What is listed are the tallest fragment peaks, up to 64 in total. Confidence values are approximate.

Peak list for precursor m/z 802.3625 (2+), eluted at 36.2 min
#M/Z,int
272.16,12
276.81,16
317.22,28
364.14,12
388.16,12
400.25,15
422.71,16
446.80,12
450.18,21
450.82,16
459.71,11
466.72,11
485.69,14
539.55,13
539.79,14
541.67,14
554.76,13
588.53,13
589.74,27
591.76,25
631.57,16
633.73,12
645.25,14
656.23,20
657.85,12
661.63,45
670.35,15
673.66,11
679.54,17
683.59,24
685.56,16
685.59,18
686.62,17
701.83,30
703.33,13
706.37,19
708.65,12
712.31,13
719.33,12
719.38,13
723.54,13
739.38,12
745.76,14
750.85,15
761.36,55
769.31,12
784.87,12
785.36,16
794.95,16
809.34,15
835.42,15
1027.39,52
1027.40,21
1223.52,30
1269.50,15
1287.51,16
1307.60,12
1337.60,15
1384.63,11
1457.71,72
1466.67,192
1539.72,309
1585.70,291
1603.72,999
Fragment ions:
317.22: y(3)
706.37: y(6)
835.42: y(7)
1466.67: y(12)
656.23: b(5)
769.31: b(6)
1027.40: b(8)
1287.51: b(10)
400.25: y(4)-64
364.14: b(3)-18
1269.50: b(10)-18
1603.72: precursor
Proposed peptide: HPM[Oxidation]C[Carbamidomethyl]NIEELM[Oxidation]LGK
Estimated probability: 90%
Alternatives: none
Molecular formula: C66H110N18O22S3 | Explained intensity: 47% | Bonds covered: 6 of 12 | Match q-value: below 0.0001 | Protein match: NACHT, LRR and PYD domains-containing protein 9 (NLRP9, Q288C4) | Position in protein: 716-728 | Organism: Bos taurus | Residues whose order the peaks leave open: P2-N5, L9-M10, L11-K13

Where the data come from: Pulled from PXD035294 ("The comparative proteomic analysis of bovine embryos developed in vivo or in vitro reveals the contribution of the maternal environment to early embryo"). Sampled organism(s): Bos taurus. Conditions of this sample: material: pool of 4 embryos; time: 8-12 cell stage. Proteolysis: trypsin. The instrument was timsTOF.